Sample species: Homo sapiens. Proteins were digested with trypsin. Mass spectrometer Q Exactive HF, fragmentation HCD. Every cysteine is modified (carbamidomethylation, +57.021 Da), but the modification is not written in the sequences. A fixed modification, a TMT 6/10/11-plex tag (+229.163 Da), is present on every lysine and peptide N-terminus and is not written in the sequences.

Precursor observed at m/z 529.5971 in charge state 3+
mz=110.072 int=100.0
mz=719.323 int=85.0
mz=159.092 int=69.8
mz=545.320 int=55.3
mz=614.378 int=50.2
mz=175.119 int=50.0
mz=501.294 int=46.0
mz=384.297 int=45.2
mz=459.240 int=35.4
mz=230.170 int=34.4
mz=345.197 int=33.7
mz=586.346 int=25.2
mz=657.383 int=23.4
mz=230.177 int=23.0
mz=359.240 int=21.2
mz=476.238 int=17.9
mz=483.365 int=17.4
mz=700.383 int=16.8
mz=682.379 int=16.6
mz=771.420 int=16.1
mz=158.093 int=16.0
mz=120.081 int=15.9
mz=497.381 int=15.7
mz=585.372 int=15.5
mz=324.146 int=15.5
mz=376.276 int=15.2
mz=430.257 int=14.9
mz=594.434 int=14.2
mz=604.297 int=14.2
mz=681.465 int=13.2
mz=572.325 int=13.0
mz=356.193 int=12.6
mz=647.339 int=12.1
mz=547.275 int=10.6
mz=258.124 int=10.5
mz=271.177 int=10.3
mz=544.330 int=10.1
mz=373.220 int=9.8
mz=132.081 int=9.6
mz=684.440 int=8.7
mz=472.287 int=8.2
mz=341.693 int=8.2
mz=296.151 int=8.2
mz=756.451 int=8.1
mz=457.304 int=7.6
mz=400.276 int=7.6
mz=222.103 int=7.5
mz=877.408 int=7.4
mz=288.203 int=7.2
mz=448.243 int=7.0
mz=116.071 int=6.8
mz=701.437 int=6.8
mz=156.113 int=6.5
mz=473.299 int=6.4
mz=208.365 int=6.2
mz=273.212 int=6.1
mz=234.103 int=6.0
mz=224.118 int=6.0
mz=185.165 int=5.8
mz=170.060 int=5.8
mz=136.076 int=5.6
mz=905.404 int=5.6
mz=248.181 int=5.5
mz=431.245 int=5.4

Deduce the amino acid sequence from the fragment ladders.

A precursor at m/z 529.5971 with charge 3+ means a neutral mass of 1585.769 Da.

Starting from water plus a proton (19.018), the y series reads from the C-terminus:
y1 175.119: +156.101 = R
y2 288.203: +113.084 = L/I
y3 359.240: +71.037 = A
y4 545.320: +186.080 = W
y5 682.379: +137.059 = H
What remains between the final y ion and the whole peptide (MH+)? 904.40 = a stretch of undetermined residues

The b-ion series, read from the N-terminus, with a start of 1.007 (one proton):
b1 345.197: +344.190 = D with the terminal +229.16
b2 476.238: +131.041 = M
b3 547.275: +71.037 = A
b4 604.297: +57.022 = G
b5 719.323: +115.026 = D
b6 905.404: +186.081 = W

Peptide: DMAGDWHWALR | calculated mass: 1585.766 Da. Note that the steps do not separate L from I.

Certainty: secure
Annotated peaks: 110.07 immonium H, 158.09 y1-NH3, 159.09 immonium W, 175.12 y1, 230.17 intact tag, 258.12 internal WA, 271.18 y2-NH3, 288.20 y2, 296.15 internal WH-CO, 324.15 internal WH, 341.69 y5++, 345.20 b1, 359.24 y3, 448.24 a2, 476.24 b2, 545.32 y4, 547.28 b3, 604.30 b4, 682.38 y5, 719.32 b5, 877.41 a6, 905.40 b6
Likely interfering peptide: DNIQAMVIVPTR, charge 3, m/z 529.30; its peaks: 373.22 y3, 459.24 b2, 472.29 y4, 572.33 b3, 585.37 y5, 684.44 y6, 700.38 b4, 771.42 b5